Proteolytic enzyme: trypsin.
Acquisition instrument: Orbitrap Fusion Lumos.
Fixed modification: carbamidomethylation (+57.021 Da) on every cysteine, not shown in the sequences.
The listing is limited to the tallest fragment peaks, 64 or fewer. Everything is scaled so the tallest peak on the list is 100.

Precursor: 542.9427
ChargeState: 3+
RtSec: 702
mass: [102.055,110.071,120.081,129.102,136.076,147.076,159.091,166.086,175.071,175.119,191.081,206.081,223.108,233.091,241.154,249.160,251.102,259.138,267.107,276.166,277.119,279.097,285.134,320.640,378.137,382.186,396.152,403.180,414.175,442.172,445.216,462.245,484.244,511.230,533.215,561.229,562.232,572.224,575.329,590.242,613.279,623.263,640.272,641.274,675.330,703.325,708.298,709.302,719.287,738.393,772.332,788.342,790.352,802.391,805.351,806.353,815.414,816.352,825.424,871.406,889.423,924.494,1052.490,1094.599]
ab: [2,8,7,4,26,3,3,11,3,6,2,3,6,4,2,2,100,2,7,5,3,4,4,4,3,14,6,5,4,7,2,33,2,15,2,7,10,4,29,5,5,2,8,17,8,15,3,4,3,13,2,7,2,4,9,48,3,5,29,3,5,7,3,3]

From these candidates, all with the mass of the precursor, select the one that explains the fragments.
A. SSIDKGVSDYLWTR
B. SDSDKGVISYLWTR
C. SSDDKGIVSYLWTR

Candidate C.

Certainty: 0.99
Peak identities:
y3 462.245
y4 575.329
y6 825.424
Imm-Y 136.076
b7 703.325
y5 738.393
a7 675.330
y7 924.494
y1 175.119
b9 889.423
y2 276.166
b6 590.242
b8 802.391
y9 1094.599
a2 147.076
b10 1052.490
b2 175.071
Imm-W 159.091
b9++ 445.216
y2-NH3 259.138
b5 533.215